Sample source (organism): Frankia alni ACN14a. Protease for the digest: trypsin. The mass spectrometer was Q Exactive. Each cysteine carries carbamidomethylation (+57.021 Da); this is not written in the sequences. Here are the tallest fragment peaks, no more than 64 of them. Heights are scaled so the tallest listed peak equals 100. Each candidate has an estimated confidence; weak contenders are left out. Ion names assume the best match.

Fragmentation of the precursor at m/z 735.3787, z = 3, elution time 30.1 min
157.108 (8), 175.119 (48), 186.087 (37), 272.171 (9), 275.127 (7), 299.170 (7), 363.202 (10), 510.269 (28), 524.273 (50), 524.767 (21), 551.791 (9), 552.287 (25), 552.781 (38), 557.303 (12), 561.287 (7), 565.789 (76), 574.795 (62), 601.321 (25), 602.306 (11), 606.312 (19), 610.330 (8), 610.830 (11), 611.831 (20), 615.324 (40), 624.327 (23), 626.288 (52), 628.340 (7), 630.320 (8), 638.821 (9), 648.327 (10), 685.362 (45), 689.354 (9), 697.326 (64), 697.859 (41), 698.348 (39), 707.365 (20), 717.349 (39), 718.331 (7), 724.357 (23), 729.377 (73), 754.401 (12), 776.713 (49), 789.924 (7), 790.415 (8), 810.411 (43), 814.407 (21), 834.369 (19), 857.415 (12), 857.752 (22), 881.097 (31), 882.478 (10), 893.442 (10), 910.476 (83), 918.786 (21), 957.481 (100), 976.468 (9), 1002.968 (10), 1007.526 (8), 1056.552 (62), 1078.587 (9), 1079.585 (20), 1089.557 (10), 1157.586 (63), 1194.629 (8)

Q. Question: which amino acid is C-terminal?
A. That is arginine (R).

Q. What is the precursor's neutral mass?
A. Evaluating 3 × (m/z − 1.00728) gives 2203.114 Da.

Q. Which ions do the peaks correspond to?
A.
* 957.481 = y9
* 910.476 = b9
* 565.789 = b11-H2O(2+)
* 729.377 = precursor-H2O(3+)
* 697.326 = y7
* 1157.586 = y11
* 1056.552 = y10
* 574.795 = b11(2+)
* 626.288 = y6
* 524.273 = b10(2+)
* 175.119 = y1
* 685.362 = b7
* 810.411 = y8
* 697.859 = b13(2+)
* 615.324 = b12-H2O(2+)
* 624.327 = b12(2+)
* 557.303 = b5
* 754.401 = b14(2+)
* 882.478 = a9
* 893.442 = b9-NH3
* 689.354 = b13-NH3(2+)
* 638.821 = y12-H2O(2+)
* 157.108 = y1-H2O
* 610.330 = b6-H2O
* 789.924 = b15(2+)
* 628.340 = b6

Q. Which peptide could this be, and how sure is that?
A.
  RAVTEAGPQHTVFLAGSGSYR	0.99

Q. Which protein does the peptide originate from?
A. Glycosyltransferase RgtA/B/C/D-like domain-containing protein (FRAAL2848, Q0RLW1), residues 602 to 622.

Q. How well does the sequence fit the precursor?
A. The error is +0.4 ppm relative to the theoretical m/z of 735.3784.

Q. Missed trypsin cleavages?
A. The missed-cleavage count is 1, with no cut after R1.

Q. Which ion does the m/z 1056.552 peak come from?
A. The peak at m/z 1056.552 is the ion y10, which here means the last 10 residues (VFLAGSGSYR), charge 1+.